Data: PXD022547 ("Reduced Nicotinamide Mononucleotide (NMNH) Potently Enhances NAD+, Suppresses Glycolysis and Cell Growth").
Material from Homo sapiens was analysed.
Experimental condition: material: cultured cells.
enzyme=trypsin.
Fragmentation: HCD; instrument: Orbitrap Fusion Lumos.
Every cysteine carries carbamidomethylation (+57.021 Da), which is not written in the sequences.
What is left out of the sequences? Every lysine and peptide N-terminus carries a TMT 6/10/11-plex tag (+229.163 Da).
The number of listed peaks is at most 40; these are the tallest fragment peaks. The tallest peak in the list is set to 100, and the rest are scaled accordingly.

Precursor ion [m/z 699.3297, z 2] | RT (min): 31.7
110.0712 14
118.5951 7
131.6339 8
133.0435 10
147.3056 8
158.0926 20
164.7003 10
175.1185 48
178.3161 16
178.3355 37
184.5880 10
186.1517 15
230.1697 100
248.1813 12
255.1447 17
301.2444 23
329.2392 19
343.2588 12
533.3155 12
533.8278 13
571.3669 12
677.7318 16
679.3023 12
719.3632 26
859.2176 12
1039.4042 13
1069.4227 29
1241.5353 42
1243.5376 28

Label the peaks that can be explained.
  175.1185 y1 +R
  679.3023 y5
  1069.4227 y8 +CTE
  329.2392 b1 +V
  719.3632 b4 +CTE
  158.0926 y1-NH3
  301.2444 a1
  133.0435 imm(C(cam))
  230.1697 whole tag

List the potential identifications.
VCTECCLAR
Conf.: 99%
Next best: none in contention